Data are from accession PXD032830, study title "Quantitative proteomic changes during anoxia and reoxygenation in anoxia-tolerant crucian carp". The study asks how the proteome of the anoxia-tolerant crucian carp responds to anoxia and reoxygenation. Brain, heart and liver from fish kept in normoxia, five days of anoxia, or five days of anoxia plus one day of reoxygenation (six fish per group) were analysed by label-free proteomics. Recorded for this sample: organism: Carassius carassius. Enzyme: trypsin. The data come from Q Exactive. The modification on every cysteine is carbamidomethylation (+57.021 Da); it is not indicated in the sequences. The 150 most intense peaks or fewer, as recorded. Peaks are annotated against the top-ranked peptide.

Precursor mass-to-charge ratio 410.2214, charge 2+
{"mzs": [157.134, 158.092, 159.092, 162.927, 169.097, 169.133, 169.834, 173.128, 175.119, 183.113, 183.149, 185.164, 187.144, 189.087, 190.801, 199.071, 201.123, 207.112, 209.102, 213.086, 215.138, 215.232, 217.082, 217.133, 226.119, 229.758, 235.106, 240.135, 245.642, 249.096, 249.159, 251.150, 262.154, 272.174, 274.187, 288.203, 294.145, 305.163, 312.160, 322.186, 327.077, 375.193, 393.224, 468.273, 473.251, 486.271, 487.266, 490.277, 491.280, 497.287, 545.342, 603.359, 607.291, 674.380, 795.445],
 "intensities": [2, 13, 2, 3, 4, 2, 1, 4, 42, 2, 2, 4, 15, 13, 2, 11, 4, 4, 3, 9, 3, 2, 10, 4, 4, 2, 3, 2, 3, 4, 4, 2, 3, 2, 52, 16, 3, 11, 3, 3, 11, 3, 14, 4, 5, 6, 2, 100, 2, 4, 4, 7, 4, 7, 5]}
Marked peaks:
* 490.277 = y4
* 175.119 = y1
* 187.144 = internal TL-CO
* 393.224 = y3
* 158.092 = y1-NH3
* 189.087 = a2
* 199.071 = b2-H2O
* 305.163 = y2-NH3
* 217.082 = b2
* 603.359 = y5
* 473.251 = y4-NH3
* 169.097 = internal PA
* 322.186 = y2
* 245.642 = y4++
* 215.138 = internal TL
* 491.280 = y4 M+1
Candidate sequences:
#1 DTLPAFR | 0.99
Error: -0.5 ppm; Matched intensity: 56%; Bond coverage: 5 of 6; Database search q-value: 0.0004; Neutral mass: 818.428 Da; Order taken from the database: D1-T2